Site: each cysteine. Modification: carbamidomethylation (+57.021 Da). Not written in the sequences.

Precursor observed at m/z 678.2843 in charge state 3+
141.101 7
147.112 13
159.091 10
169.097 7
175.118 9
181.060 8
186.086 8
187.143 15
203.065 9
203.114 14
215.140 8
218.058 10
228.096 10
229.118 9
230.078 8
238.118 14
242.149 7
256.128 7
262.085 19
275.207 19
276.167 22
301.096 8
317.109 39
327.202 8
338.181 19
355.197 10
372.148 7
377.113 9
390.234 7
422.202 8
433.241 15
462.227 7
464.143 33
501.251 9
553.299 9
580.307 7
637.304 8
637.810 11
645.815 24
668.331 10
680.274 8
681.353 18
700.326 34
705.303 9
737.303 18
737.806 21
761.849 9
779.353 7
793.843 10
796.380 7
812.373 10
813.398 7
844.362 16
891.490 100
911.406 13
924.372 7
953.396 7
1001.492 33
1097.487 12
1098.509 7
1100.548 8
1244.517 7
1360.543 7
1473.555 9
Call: GAGCTINDM[Oxidation]WDQDYDKK (99%)
Mods: oxidation on M9
Calculated monoisotopic mass: 2031.8302 Da
Explained intensity: 29%
Cleavages seen: 14 of 16
Observed mass: 2031.831 Da
Assigned peaks:
141.101 7 none
147.112 13 y1
159.091 10 imm(W)
169.097 7 none
175.118 9 none
181.060 8 none
186.086 8 b3
187.143 15 none
203.065 9 none
203.114 14 none
215.140 8 none
218.058 10 none
228.096 10 none
229.118 9 none
230.078 8 none
238.118 14 none
242.149 7 none
256.128 7 none
262.085 19 none
275.207 19 y2
276.167 22 none
301.096 8 none
317.109 39 none
327.202 8 none
338.181 19 none
355.197 10 none
372.148 7 none
377.113 9 int(NDM[Oxidation])
390.234 7 y3
422.202 8 none
433.241 15 none
462.227 7 none
464.143 33 none
501.251 9 none
553.299 9 y4
580.307 7 none
637.304 8 none
637.810 11 none
645.815 24 none
668.331 10 y5
680.274 8 y10++
681.353 18 none
700.326 34 none
705.303 9 y11-CH4SO++
737.303 18 y11++
737.806 21 y11++ 13C
761.849 9 y12-CH4SO++
779.353 7 y6-NH3
793.843 10 y12++
796.380 7 y6
812.373 10 y13-CH4SO++
813.398 7 none
844.362 16 y13++
891.490 100 none
911.406 13 y7
924.372 7 y14++
953.396 7 none
1001.492 33 none
1097.487 12 y8
1098.509 7 y8 13C
1100.548 8 none
1244.517 7 y9
1360.543 7 none
1473.555 9 none

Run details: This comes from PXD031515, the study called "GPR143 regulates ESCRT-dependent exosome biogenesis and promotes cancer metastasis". Taxonomy: Homo sapiens. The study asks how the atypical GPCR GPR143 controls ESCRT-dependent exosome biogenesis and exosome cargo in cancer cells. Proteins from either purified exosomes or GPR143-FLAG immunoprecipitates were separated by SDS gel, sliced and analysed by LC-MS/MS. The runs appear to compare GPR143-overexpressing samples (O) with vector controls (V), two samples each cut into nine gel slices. Analysis was carried out on Q Exactive.